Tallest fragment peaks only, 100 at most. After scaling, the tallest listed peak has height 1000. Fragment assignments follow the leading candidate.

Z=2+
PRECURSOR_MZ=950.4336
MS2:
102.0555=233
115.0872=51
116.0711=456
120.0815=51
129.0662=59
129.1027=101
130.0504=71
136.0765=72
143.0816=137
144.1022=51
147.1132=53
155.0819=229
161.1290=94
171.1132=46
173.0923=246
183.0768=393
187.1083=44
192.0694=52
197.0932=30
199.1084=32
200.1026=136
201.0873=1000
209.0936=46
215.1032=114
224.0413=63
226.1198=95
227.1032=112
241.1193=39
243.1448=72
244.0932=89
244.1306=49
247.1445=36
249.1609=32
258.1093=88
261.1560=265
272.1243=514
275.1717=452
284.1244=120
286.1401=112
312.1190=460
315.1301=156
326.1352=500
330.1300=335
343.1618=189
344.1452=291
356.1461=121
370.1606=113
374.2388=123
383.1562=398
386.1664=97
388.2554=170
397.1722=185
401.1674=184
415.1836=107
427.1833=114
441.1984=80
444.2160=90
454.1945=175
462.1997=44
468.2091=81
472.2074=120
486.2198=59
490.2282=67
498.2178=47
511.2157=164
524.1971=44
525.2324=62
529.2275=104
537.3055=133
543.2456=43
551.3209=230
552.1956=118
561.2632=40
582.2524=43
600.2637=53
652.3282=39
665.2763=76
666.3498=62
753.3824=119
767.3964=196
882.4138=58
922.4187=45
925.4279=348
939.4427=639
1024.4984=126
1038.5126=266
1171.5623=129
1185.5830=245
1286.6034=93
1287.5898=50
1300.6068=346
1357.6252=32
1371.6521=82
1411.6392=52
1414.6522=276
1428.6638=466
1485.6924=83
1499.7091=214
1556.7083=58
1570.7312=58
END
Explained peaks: no ion series assigned
Best match: unidentified
Observed mass: 1898.853 Da

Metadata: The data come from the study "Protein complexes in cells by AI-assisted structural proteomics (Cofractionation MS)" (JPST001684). The sample was sourced from Bacillus subtilis subsp. subtilis str. 168. Experimental condition: strain: 168. Cleaved with trypsin. Mass spectrometer used: Q Exactive.